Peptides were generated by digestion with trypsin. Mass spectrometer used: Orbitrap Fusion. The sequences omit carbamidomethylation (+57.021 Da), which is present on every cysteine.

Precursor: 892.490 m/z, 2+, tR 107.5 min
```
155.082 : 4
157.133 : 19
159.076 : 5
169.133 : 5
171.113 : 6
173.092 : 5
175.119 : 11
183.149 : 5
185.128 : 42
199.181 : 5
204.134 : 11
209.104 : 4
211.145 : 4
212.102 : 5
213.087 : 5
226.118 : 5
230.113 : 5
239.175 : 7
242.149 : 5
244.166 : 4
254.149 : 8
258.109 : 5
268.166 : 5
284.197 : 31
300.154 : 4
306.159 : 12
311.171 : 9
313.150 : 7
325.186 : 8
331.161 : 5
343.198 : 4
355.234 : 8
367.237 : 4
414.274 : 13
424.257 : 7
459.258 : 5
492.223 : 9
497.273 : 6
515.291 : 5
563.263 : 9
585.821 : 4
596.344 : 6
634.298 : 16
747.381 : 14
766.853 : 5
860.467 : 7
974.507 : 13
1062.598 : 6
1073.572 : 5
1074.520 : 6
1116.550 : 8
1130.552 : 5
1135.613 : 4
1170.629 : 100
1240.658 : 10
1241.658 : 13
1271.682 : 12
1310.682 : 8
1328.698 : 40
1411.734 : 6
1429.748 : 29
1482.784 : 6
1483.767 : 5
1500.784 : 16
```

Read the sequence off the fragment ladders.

Given a precursor m/z of 892.490 and a charge of 2+, the neutral mass equals 1782.965 Da.

Starting from water plus a proton (19.018), the y series reads from the C-terminus:
y1 175.119: +156.101 = R
y2 306.159: +131.040 = M
y(n) 492.223: +186.064 = maybe W, or A + D, or E + G; order not shown
y(n) 563.263: +71.040 = A
y(n) 634.298: +71.035 = A
y(n) 747.381: +113.083 = L/I
y(n) 860.467: +113.086 = L/I
y(n) 974.507: +114.040 = N
y(n) 1073.572: +99.065 = V
y(n) 1170.629: +97.057 = P
y(n) 1271.682: +101.053 = T
y(n) 1328.698: +57.016 = G
y(n) 1429.748: +101.050 = T
y(n) 1500.784: +71.036 = A
Spacing between the final y ion and MH+: 283.19 = an unresolved gap

b ladder, read from the N-terminal end, beginning with a proton (1.007):
b2 185.128: +184.121 = maybe A + L/I; order not shown
b3 284.197: +99.069 = V
b4 355.234: +71.037 = A

Result: [gap 184.121]VATGTPVNLLAA[gap 186.064]MR, incomplete where a mass is shown. Each L may be isoleucine.

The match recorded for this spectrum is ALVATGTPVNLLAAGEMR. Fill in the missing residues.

184.121 = AL (calculated 184.121)
186.064 = GE (calculated 186.064)
Peptide mass: 1782.966 Da (calculated).

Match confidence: 99%
Ions assigned: 1170.63 -> y11, 185.13 -> b2, 1328.70 -> y13, 284.20 -> b3, 1429.75 -> y14, 157.13 -> a2, 1500.78 -> y15, 634.30 -> y6, 747.38 -> y7, 974.51 -> y9, 1271.68 -> y12, 306.16 -> y2, 175.12 -> y1, 563.26 -> y5, 492.22 -> y4, 311.17 -> internal PVN, 1310.68 -> y13-H2O, 355.23 -> b4, 860.47 -> y8, 424.26 -> internal PVNL, 1482.78 -> y15-H2O, 1411.73 -> y14-H2O, 596.34 -> b7-H2O, 171.11 -> internal VA, 1073.57 -> y10, 258.11 -> internal AGE, 159.08 -> internal TG, 212.10 -> internal ATG-H2O, 173.09 -> internal AT, 331.16 -> internal ATGT, 230.11 -> internal ATG, 1483.77 -> y15-NH3, 155.08 -> internal AT-H2O, 585.82 -> y11++